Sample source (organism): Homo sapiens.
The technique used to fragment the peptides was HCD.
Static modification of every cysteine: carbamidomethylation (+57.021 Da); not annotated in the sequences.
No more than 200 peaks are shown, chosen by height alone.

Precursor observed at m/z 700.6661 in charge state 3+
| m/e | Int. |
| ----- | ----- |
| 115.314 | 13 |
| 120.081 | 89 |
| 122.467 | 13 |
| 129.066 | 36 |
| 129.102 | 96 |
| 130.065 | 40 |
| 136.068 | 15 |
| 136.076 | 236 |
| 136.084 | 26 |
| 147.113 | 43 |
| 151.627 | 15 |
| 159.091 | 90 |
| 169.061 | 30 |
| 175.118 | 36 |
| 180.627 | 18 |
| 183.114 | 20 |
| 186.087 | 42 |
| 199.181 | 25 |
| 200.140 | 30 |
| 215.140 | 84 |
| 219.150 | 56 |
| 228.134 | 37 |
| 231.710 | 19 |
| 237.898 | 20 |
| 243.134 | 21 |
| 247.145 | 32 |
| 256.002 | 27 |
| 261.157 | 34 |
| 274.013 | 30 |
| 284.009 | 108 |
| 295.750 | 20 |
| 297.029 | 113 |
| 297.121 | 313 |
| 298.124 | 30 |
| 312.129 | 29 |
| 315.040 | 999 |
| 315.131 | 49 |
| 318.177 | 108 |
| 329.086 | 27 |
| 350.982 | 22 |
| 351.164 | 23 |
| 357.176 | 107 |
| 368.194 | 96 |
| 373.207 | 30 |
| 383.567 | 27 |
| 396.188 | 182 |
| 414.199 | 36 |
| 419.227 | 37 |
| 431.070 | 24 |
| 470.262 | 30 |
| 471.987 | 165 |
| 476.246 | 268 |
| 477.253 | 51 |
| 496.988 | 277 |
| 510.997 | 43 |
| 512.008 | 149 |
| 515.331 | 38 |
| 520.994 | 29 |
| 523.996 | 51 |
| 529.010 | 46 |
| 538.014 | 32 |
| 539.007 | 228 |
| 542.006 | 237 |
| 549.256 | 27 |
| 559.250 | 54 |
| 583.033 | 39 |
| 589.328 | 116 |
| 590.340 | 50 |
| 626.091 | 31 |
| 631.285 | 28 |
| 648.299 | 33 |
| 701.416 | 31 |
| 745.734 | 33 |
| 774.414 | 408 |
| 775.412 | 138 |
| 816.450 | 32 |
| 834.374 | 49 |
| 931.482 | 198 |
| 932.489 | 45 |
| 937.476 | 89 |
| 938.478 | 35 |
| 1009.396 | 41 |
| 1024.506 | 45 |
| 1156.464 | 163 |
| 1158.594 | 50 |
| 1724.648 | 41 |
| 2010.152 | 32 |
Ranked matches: {"EGQVYAWGANSYGQLGTGNK": "99%"}
Modifications: none
Elemental formula: C92H134N26O31
Error: +2.7 ppm
Cleavages seen: 13 of 19
Protein: RCC1 and BTB domain-containing protein 2 (RCBTB2, O95199)
Protein positions: 275-294
Observed mass: 2098.976 Da
Fragment assignments: 129.102 y1-18, 136.076 imm Y, 147.113 y1, 159.091 imm W, 169.061 b2-18, 261.157 y2, 297.121 b3-18, 298.124 b3-18 isotope, 315.131 b3, 318.177 y3, 396.188 b4-18, 414.199 b4, 419.227 y4, 476.246 y5, 477.253 y5 isotope, 559.250 b5-18, 589.328 y6, 648.299 b6, 774.414 y8, 775.412 y8 isotope, 834.374 b7, 937.476 y9, 938.478 y9 isotope, 1024.506 y10